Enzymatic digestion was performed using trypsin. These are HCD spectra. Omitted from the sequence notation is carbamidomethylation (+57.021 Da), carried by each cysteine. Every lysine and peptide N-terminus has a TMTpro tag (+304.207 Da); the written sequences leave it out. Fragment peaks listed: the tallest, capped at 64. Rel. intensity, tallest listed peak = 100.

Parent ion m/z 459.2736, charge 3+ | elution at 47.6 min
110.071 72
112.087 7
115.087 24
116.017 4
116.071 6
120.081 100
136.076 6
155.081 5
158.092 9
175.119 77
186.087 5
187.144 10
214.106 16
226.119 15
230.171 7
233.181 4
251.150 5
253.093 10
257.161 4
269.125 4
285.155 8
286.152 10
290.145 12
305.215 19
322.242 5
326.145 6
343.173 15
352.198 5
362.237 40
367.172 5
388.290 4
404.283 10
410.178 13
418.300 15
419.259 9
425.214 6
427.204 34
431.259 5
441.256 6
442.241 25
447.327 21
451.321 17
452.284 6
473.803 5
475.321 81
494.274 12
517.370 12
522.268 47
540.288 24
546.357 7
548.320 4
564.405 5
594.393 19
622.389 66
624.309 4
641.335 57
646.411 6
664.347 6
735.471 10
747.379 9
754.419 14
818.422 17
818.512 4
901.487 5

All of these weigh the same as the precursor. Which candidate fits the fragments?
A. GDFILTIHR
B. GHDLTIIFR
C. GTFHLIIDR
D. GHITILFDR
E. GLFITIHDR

E fits best.

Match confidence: 0.99
Annotated peaks:
110.071  imm H
112.087  imm R-NH3
120.081  imm F
158.092  y1-NH3
175.119  y1
214.106  y3²⁺
251.150  internal-IH
253.093  internal-HD
290.145  y2
305.215  whole tag
352.198  internal-TIH
362.237  b1
410.178  y3-NH3
427.204  y3
442.241  y7-H2O²⁺
447.327  a2
475.321  b2
540.288  y4
594.393  a3
622.389  b3
624.309  y5-NH3
641.335  y5
735.471  b4
754.419  y6
818.512  b5-H2O
901.487  y7